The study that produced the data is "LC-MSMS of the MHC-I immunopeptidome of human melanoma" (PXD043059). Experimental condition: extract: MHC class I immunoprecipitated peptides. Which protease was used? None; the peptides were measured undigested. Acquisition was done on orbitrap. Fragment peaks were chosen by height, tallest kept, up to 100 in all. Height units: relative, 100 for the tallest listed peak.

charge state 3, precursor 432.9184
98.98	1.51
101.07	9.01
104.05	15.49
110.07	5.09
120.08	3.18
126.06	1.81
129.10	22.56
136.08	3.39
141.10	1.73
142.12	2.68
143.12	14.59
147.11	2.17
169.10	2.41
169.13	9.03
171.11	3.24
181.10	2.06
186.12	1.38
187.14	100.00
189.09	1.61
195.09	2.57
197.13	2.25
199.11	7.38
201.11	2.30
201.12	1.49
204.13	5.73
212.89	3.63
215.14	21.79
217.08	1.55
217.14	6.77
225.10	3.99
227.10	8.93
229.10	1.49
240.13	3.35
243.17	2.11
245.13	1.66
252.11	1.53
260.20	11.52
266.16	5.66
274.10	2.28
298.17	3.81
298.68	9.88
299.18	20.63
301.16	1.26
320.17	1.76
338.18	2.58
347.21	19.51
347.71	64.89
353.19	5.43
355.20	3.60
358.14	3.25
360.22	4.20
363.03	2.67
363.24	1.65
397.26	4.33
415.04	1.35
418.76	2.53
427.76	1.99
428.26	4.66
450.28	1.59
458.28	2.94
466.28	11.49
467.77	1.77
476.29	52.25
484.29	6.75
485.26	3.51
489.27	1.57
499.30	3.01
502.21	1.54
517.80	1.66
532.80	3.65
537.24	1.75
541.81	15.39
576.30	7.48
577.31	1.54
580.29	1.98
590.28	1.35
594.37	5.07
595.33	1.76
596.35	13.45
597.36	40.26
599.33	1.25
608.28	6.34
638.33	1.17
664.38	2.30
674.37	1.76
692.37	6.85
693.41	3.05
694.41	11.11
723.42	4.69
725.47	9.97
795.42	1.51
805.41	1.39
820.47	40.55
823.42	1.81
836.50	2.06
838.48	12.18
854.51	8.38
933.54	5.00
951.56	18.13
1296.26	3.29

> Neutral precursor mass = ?
(m/z − 1.00728) × 3 = 1295.733 Da.

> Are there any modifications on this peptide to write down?
Modifications to report: none.

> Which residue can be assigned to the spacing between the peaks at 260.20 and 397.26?
It works out to 137.06, which fits histidine (H) (residue mass 137.06).

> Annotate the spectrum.
y2 260.20
y3 397.26
y4 484.29
y6 725.47
y6++ 363.24
y7 854.51
y7++ 427.76
y8 951.56
y8++ 476.29
y9++ 541.81
b2 215.14
y2-NH3 243.17
y4-H2O 466.28
y7-H2O 836.50
y7-H2O++ 418.76
y8-NH3++ 467.77
y9-H2O++ 532.80
b2-H2O 197.13
a2 187.14
PE-CO internal 199.11
MP-CO internal 201.11
LS internal 201.12
LM-CO internal 217.14
SH internal 225.10
PE internal 227.10
MP internal 229.10
LM internal 245.13
HK internal 266.16
LSH-H2O internal 320.17
LSH internal 338.18
SHK internal 353.19
PEK internal 355.20
MPE internal 358.14
PEKLSH internal 692.37
M immonium 104.05
H immonium 110.07

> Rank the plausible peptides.
1. TLMPEKLSHKL 99%